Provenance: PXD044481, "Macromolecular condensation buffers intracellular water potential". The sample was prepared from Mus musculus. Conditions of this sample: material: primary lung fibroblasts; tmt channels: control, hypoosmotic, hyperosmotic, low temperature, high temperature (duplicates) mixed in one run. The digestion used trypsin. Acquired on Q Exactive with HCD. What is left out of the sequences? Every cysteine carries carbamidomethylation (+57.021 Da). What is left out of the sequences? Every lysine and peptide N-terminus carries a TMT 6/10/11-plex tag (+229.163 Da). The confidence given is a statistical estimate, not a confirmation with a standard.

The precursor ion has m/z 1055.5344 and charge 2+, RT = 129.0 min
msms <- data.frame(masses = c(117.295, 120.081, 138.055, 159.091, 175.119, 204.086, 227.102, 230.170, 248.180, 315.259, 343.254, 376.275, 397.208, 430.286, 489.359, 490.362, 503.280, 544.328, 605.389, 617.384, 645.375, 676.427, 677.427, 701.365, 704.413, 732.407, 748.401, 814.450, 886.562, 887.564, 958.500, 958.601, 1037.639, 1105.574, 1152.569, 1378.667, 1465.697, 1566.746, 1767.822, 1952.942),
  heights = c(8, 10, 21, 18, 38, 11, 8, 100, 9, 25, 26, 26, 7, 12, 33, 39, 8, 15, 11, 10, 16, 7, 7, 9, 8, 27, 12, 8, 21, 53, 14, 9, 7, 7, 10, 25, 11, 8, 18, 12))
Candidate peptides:
1. LSNTSPEFQEMSLLER | very high
Modifications: only the fixed ones
Calculated mass: 2109.0615 Da
Precursor error: -3.4 ppm
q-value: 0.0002
Protein: Phosphatidylinositol-3-phosphatase SAC1 (Sacm1l, Q9EP69)
Stretches of unproven order: P6-E7, Q9-E10, M11-E15
Peak identities: 120.08 -> imm. F; 175.12 -> y1+; 230.17 -> whole tag; 315.26 -> a1+; 343.25 -> b1+; 430.29 -> b2+; 544.33 -> b3+; 617.38 -> a4+; 645.38 -> b4+; 704.41 -> a5+; 732.41 -> b5+; 748.40 -> y6+; 958.50 -> b7+; 1105.57 -> b8+; 1152.57 -> y9+; 1378.67 -> y11+; 1465.70 -> y12+; 1566.75 -> y13+; 1767.82 -> y15+